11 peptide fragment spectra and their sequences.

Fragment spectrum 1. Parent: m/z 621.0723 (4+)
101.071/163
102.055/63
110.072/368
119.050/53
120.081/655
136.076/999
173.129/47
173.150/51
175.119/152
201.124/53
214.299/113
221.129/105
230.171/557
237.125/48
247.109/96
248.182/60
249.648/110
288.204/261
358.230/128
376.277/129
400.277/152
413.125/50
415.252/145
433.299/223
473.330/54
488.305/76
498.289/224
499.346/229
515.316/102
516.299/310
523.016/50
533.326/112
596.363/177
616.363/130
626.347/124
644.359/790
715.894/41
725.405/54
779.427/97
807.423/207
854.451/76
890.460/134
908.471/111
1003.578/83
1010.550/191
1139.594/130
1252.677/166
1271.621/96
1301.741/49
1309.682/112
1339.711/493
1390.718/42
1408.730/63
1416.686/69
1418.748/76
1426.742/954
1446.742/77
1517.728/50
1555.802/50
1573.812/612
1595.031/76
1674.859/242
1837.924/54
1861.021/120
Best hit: [+229.1629]-QGTQYTFSSIEREEYGK[+229.1629] (confidence 0.99)
Mods: a TMT 6/10/11-plex tag on the N-terminus and a TMT 6/10/11-plex tag on K17; Chemical formula: C104[13C]8H171N25[15N]2O36; Bond coverage: 16 of 16; Protein: FACT complex subunit SSRP1 (SSRP1, Q08945); Measured neutral mass: 2480.260 Da
Fragment matches: 101.071 (immonium Q); 102.055 (immonium E); 120.081 (immonium F); 136.076 (immonium Y); 173.129 (int. SI-CO); 201.124 (int. SI); 230.171 (cleaved tag); 358.230 (b1); 376.277 (y1); 415.252 (b2); 433.299 (y2); 488.305 (a3); 498.289 (b3-H2O); 516.299 (b3); 596.363 (y3); 616.363 (a4); 626.347 (b4-H2O); 644.359 (b4); 725.405 (y4); 779.427 (a5); 807.423 (b5); 854.451 (y5); 890.460 (b6-H2O); 908.471 (b6); 1010.550 (y6); 1139.594 (y7); 1252.677 (y8); 1339.711 (y9); 1408.730 (y10-H2O); 1426.742 (y10); 1555.802 (y11-H2O); 1573.812 (y11); 1674.859 (y12); 1837.924 (y13)

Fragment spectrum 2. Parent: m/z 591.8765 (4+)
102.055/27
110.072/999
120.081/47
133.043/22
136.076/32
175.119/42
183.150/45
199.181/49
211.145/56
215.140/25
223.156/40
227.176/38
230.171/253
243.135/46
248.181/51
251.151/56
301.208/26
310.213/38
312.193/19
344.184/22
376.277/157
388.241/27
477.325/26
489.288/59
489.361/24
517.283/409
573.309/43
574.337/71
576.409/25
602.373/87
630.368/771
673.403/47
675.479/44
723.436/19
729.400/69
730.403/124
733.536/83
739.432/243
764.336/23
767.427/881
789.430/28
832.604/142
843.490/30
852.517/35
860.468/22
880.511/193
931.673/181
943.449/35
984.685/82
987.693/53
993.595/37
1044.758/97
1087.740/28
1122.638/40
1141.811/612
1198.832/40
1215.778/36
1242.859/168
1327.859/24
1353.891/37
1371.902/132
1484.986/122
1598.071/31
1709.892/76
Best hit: [+229.1629]-ASELHLLETPLVVK[+229.1629]K[+229.1629] (confidence 0.99)
Mods: a TMT 6/10/11-plex tag on the N-terminus, a TMT 6/10/11-plex tag on K14 and a TMT 6/10/11-plex tag on K15; Chemical formula: C101[13C]12H193N22[15N]3O28; Bond coverage: 14 of 14; Protein: Protein ELYS (AHCTF1, Q8WYP5); Measured neutral mass: 2363.477 Da
Fragment matches: 102.055 (immonium E); 110.072 (immonium H); 183.150 (int. PL-CO); 199.181 (int. LL-CO); 211.145 (int. PL); 215.140 (int. EL-CO); 223.156 (int. LH-CO); 227.176 (int. LL); 230.171 (cleaved tag); 243.135 (int. EL); 251.151 (int. LH); 301.208 (b1); 310.213 (int. PLV); 312.193 (int. TPL); 344.184 (int. LET); 376.277 (y1); 388.241 (b2); 489.288 (a3); 517.283 (b3); 602.373 (a4); 630.368 (b4); 733.536 (y2); 739.432 (a5); 767.427 (b5); 832.604 (y3); 852.517 (a6); 880.511 (b6); 931.673 (y4); 993.595 (b7); 1044.758 (y5); 1122.638 (b8); 1141.811 (y6); 1242.859 (y7); 1353.891 (y8-H2O); 1371.902 (y8); 1484.986 (y9); 1598.071 (y10)

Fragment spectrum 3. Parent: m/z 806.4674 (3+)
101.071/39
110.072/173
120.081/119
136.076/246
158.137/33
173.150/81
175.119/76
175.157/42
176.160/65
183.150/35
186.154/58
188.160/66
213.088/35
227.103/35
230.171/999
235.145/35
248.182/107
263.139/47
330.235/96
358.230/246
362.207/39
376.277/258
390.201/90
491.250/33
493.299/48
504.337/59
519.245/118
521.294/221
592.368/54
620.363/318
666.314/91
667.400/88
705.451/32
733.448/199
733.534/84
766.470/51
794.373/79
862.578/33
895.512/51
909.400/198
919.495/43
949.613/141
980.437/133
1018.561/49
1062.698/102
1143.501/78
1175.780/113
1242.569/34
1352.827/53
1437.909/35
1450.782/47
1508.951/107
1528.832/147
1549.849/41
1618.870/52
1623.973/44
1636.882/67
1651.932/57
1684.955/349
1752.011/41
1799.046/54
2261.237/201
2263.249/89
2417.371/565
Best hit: [+229.1629]-QYVIPGMFK[+229.1629]EVYQK[+229.1629] (confidence 0.99)
Mods: a TMT 6/10/11-plex tag on the N-terminus, a TMT 6/10/11-plex tag on K9 and a TMT 6/10/11-plex tag on K14; Chemical formula: C106[13C]12H184N21[15N]3O27S; Bond coverage: 10 of 13; Protein: Cytoplasmic aconitate hydratase (ACO1, P21399); Measured neutral mass: 2416.380 Da
Fragment matches: 101.071 (immonium Q); 120.081 (immonium F); 136.076 (immonium Y); 230.171 (cleaved tag); 330.235 (a1); 358.230 (b1); 376.277 (y1); 493.299 (a2); 504.337 (y2); 521.294 (b2); 592.368 (a3); 620.363 (b3); 667.400 (y3); 705.451 (a4); 733.448 (b4); 766.470 (y4); 895.512 (y5); 919.495 (int. PGMFK[+229.1629]E); 1018.561 (b7); 1651.932 (b10); 1684.955 (y10)

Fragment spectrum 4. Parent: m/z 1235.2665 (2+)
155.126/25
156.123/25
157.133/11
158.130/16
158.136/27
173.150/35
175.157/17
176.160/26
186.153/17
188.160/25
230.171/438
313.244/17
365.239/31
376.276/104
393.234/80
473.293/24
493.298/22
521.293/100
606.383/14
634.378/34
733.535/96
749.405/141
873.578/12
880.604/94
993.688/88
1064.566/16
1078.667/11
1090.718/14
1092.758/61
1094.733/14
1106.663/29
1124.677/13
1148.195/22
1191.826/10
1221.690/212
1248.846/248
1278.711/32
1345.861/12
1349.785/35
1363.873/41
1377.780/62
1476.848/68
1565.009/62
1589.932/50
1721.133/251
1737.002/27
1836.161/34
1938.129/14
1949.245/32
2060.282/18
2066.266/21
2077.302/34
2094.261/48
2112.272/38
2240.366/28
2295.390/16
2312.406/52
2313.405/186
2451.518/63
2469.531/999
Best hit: [+229.1629]-YQLDK[+229.1629]DGVVLFK[+229.1629]K[+229.1629] (confidence 0.99)
Mods: a TMT 6/10/11-plex tag on the N-terminus, a TMT 6/10/11-plex tag on K5, a TMT 6/10/11-plex tag on K12 and a TMT 6/10/11-plex tag on K13; Chemical formula: C105[13C]16H197N21[15N]4O28; Bond coverage: 12 of 12; Protein: Protein disulfide-isomerase (P4HB, P07237); Measured neutral mass: 2468.518 Da
Fragment matches: 230.171 (cleaved tag); 365.239 (a1); 376.276 (y1); 393.234 (b1); 473.293 (int. DK[+229.1629]); 493.298 (a2); 521.293 (b2); 606.383 (a3); 634.378 (b3); 733.535 (y2); 749.405 (b4); 880.604 (y3); 993.688 (y4); 1078.667 (a5); 1092.758 (y5); 1106.663 (b5); 1191.826 (y6); 1221.690 (b6); 1248.846 (y7); 1278.711 (b7); 1345.861 (y8-H2O); 1349.785 (a8); 1363.873 (y8); 1377.780 (b8); 1476.848 (b9); 1589.932 (b10); 1721.133 (y9); 1737.002 (b11); 1836.161 (y10); 1949.245 (y11); 2060.282 (y12-NH3); 2066.266 (a12); 2077.302 (y12); 2094.261 (b12); 2469.531 (p)

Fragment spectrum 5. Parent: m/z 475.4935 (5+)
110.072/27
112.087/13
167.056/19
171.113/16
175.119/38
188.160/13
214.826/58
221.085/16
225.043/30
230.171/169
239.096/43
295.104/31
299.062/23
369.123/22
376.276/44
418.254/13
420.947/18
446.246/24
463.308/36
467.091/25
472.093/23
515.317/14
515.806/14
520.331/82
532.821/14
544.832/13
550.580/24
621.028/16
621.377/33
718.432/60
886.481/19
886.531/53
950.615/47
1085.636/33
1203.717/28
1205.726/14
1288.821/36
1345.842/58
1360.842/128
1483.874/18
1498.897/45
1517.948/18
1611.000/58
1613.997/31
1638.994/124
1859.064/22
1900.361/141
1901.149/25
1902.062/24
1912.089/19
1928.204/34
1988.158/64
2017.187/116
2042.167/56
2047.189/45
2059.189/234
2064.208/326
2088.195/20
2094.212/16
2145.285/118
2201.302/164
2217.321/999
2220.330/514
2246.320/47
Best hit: [+229.1629]-SEAGK[+229.1629]K[+229.1629]GPGRPTGSK[+229.1629] (confidence 0.90)
Mods: a TMT 6/10/11-plex tag on the N-terminus, a TMT 6/10/11-plex tag on K5, a TMT 6/10/11-plex tag on K6 and a TMT 6/10/11-plex tag on K15; Chemical formula: C92[13C]16H185N25[15N]4O29; Bond coverage: 8 of 14; Protein: High mobility group protein B2 (HMGB2, P26583); Measured neutral mass: 2372.431 Da
Fragment matches: 112.087 (immonium R-NH3); 230.171 (cleaved tag); 376.276 (y1); 418.254 (a2); 446.246 (b2); 463.308 (y2); 472.093 (p-NH3^5); 520.331 (y3); 621.377 (y4); 718.432 (y5); 1085.636 (y9); 1288.821 (b6); 1345.842 (b7); 1638.994 (b10-NH3); 1928.204 (y13)

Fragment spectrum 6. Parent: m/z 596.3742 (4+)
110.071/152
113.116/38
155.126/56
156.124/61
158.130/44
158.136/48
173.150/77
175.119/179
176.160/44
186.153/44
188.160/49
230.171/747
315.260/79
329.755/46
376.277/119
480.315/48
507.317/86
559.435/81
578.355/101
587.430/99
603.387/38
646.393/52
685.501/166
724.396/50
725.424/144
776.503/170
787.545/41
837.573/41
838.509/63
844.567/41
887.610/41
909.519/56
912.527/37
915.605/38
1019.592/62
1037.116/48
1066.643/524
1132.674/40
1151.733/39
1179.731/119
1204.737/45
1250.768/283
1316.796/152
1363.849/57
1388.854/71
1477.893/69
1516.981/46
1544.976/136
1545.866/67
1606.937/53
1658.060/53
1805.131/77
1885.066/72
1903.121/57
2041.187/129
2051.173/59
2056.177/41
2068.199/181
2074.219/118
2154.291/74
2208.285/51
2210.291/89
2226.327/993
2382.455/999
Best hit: [+229.1629]-K[+229.1629]VTGANTGK[+229.1629]IFAMK[+229.1629] (confidence 0.90)
Mods: a TMT 6/10/11-plex tag on the N-terminus, a TMT 6/10/11-plex tag on K1, a TMT 6/10/11-plex tag on K9 and a TMT 6/10/11-plex tag on K14; Chemical formula: C97[13C]16H192N22[15N]4O26S; Bond coverage: 9 of 13; Protein: Ribosomal protein S6 kinase beta-1 (RPS6KB1, P23443); Measured neutral mass: 2381.468 Da
Fragment matches: 230.171 (cleaved tag); 376.277 (y1); 507.317 (y2); 559.435 (a1); 578.355 (y3); 587.430 (b1); 725.424 (y4); 787.545 (b3); 838.509 (y5); 844.567 (b4); 887.610 (a5); 915.605 (b5); 1516.981 (a9); 1544.976 (b9); 1658.060 (b10); 1805.131 (b11)

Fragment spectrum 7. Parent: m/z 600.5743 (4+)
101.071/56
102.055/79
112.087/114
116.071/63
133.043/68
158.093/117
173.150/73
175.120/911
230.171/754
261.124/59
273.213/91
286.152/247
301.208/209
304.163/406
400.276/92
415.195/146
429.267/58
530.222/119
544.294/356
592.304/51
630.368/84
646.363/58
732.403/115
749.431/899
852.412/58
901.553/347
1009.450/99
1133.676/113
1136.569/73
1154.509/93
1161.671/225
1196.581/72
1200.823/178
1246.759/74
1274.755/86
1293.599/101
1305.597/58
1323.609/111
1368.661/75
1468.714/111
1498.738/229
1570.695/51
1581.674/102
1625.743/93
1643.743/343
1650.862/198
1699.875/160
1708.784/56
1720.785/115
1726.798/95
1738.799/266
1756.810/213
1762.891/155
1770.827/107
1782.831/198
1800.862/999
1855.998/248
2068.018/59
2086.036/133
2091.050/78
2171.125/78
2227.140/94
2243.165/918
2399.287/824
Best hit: [+229.1629]-AQDK[+229.1629]PYIC[+57.0215]TDC[+57.0215]GK[+229.1629]R (confidence 0.99)
Mods: a TMT 6/10/11-plex tag on the N-terminus, a TMT 6/10/11-plex tag on K4, carbamidomethylation on C8, carbamidomethylation on C11 and a TMT 6/10/11-plex tag on K13; Chemical formula: C94[13C]12H174N25[15N]3O30S2; Bond coverage: 8 of 13; Protein: Zinc finger protein 48 (ZNF48, Q96MX3); Measured neutral mass: 2398.268 Da
Fragment matches: 101.071 (immonium Q); 112.087 (immonium R-NH3); 133.043 (immonium C(cam)); 158.093 (y1-NH3); 175.120 (y1); 230.171 (cleaved tag); 273.213 (a1); 301.208 (b1); 429.267 (b2); 544.294 (b3); 732.403 (y4-NH3); 749.431 (y4); 901.553 (b4); 1133.676 (a6); 1161.671 (b6); 1246.759 (a7); 1274.755 (b7); 1498.738 (y10); 1650.862 (b10); 1855.998 (y11); 2399.287 (p)

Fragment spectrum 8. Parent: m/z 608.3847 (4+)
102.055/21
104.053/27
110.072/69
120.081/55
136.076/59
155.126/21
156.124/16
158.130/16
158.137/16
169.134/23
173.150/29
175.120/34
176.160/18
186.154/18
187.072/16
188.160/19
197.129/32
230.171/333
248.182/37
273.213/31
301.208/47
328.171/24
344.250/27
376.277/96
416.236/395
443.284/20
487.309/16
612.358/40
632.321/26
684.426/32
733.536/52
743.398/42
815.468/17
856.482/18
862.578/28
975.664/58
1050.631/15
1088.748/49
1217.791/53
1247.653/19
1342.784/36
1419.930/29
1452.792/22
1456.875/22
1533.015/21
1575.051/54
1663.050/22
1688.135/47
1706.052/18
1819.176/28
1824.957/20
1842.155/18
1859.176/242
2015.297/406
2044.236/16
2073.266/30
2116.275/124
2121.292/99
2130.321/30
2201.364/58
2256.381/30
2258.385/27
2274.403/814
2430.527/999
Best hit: [+229.1629]-ADPVMIK[+229.1629]EILEK[+229.1629]K[+229.1629] (confidence 0.99)
Mods: a TMT 6/10/11-plex tag on the N-terminus, a TMT 6/10/11-plex tag on K7, a TMT 6/10/11-plex tag on K12 and a TMT 6/10/11-plex tag on K13; Chemical formula: C100[13C]16H200N20[15N]4O28S; Bond coverage: 11 of 12; Protein: Glutamyl-tRNA(Gln) amidotransferase subunit B, mitochondrial (GATB, O75879); Measured neutral mass: 2429.510 Da
Fragment matches: 102.055 (immonium E); 104.053 (immonium M); 230.171 (cleaved tag); 273.213 (a1); 301.208 (b1); 328.171 (int. PVM); 376.277 (y1); 416.236 (b2); 612.358 (b4); 733.536 (y2); 743.398 (b5); 856.482 (b6); 862.578 (y3); 975.664 (y4); 1088.748 (y5); 1217.791 (y6); 1342.784 (b8); 1575.051 (y7); 1688.135 (y8); 1819.176 (y9); 2015.297 (y11); 2130.321 (y12); 2430.527 (p)

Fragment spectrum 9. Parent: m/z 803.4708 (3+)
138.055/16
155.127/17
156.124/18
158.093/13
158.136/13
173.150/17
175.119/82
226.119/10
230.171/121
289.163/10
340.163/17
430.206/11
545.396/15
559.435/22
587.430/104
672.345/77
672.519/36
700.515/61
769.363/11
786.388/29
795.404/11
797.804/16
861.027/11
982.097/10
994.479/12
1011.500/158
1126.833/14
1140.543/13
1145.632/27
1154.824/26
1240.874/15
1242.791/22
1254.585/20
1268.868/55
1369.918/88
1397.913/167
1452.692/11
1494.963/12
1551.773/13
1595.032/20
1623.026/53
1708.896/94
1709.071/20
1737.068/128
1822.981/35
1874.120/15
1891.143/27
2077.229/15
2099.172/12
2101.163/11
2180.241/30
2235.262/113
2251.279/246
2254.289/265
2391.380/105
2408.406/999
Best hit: [+229.1629]-K[+229.1629]LPK[+229.1629]NEPQNPGANSAR (confidence 0.99)
Mods: a TMT 6/10/11-plex tag on the N-terminus, a TMT 6/10/11-plex tag on K1 and a TMT 6/10/11-plex tag on K4; Chemical formula: C96[13C]12H181N28[15N]3O30; Bond coverage: 10 of 15; Protein: Ras-related protein Rab-5A (RAB5A, P20339); Measured neutral mass: 2407.391 Da
Fragment matches: 158.093 (y1-NH3); 175.119 (y1); 226.119 (int. PGA); 230.171 (cleaved tag); 340.163 (int. PQN); 430.206 (y4-NH3); 559.435 (a1); 587.430 (b1); 672.345 (y7); 672.519 (a2); 700.515 (b2); 769.363 (y8-NH3); 786.388 (y8); 797.804 (p-NH3+++); 994.479 (y10-NH3); 1011.500 (y10); 1126.833 (a4); 1140.543 (y11); 1154.824 (b4); 1240.874 (a5); 1254.585 (y12); 1268.868 (b5); 1369.918 (a6); 1397.913 (b6); 1494.963 (b7); 1595.032 (a8); 1623.026 (b8); 1708.896 (y14); 1709.071 (a9); 1737.068 (b9); 1874.120 (b11-NH3); 1891.143 (b11); 2408.406 (p)

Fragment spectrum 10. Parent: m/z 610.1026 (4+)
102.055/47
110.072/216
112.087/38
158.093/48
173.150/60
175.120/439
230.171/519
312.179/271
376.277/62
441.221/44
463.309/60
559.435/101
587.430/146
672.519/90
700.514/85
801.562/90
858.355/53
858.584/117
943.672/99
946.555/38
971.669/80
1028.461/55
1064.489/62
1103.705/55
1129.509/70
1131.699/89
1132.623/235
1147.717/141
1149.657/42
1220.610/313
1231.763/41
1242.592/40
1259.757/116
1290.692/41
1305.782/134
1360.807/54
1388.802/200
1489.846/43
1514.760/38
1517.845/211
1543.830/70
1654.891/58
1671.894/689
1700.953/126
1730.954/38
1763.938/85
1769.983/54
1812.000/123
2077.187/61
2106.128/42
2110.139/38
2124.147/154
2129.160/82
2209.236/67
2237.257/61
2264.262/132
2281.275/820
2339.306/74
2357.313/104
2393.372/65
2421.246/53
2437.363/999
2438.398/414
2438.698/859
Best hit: [+229.1629]-MNNK[+229.1629]ADGTPK[+229.1629]TESK[+229.1629] (confidence 0.90)
Mods: a TMT 6/10/11-plex tag on the N-terminus, a TMT 6/10/11-plex tag on K4, a TMT 6/10/11-plex tag on K10 and a TMT 6/10/11-plex tag on K14; Chemical formula: C93[13C]16H185N23[15N]4O32S; Bond coverage: 6 of 13; Protein: AT-rich interactive domain-containing protein 1A (ARID1A, O14497); Measured neutral mass: 2436.381 Da
Fragment matches: 102.055 (immonium E); 230.171 (cleaved tag); 376.277 (y1); 463.309 (y2); 946.555 (b4); 1132.623 (b6); 1147.717 (y6); 1290.692 (b8); 1305.782 (y8); 2077.187 (y13)

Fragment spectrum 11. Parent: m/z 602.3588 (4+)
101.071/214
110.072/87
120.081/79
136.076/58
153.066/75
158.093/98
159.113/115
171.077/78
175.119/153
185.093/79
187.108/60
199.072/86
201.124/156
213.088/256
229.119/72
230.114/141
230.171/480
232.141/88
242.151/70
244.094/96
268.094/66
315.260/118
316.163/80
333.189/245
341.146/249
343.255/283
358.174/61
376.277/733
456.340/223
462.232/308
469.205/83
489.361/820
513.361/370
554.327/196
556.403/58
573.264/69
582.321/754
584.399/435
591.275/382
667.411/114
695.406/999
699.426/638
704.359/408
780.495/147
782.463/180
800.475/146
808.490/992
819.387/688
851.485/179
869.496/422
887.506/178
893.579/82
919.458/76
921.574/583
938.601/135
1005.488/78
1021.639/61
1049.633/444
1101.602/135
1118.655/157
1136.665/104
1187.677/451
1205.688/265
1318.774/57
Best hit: [+229.1629]-QSHLLLQSSIPDQQLLK[+229.1629] (confidence 0.99)
Mods: a TMT 6/10/11-plex tag on the N-terminus and a TMT 6/10/11-plex tag on K17; Chemical formula: C102[13C]8H186N26[15N]2O31; Bond coverage: 8 of 16; Protein: Shootin-1 (SHTN1, A0MZ66); Measured neutral mass: 2405.406 Da
Fragment matches: 101.071 (immonium Q); 110.072 (immonium H); 230.171 (cleaved tag); 341.146 (int. PDQ); 376.277 (y1); 469.205 (int. PDQQ); 489.361 (y2); 554.327 (a3); 582.321 (b3); 667.411 (a4); 695.406 (b4); 780.495 (a5); 808.490 (b5); 893.579 (a6); 921.574 (b6); 1021.639 (a7); 1049.633 (b7); 1118.655 (b8-H2O); 1136.665 (b8); 1205.688 (b9-H2O); 1318.774 (b10-H2O)

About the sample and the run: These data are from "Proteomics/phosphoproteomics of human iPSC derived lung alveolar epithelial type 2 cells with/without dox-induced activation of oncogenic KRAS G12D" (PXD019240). The sample comes from Homo sapiens. The enzyme used for digestion was trypsin. Spectrometer: Q Exactive HF-X. Fragment m/z values are singly charged equivalents where a charge could be assigned, and as recorded otherwise.